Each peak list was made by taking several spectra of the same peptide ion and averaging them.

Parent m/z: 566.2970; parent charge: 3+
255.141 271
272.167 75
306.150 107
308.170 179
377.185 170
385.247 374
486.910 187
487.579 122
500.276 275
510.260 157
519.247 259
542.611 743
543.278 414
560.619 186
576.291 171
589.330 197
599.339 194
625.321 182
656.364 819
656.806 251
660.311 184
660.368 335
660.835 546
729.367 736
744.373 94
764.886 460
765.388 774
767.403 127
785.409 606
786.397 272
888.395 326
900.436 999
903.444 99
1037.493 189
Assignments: 272.167 is y2 +PR, 385.247 is y3 +L, 500.276 is y4 +D, 599.339 is y5 +V, 656.364 is y6 +G, 785.409 is y7 +E, 900.436 is y8 +D, 1037.493 is y9 +H, 519.247 is y9++, 625.321 is y11++ +VL, 660.835 is y12++ +A, 729.367 is y13++ +H, 764.886 is y14++ +A, 510.260 is y14+++, 542.611 is y15+++ +P, 377.185 is b4, 660.368 is b7 +AVL, 656.806 is b13++, 255.141 is y2-NH3, 767.403 is y7-H2O, 560.619 is precursor-NH3+++, 306.150 is int PAH, 308.170 is int HAV, 589.330 is int PAHAVL, 765.388 is y14++ isotope
Best candidate: APAHAVLHDEGVDLPR
Posterior probability: 99%
PTMs: none
Formula: C74H117N23O23
Explained intensity: 83%

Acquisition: The sample was obtained from Zea mays. Peptides were fragmented with CID.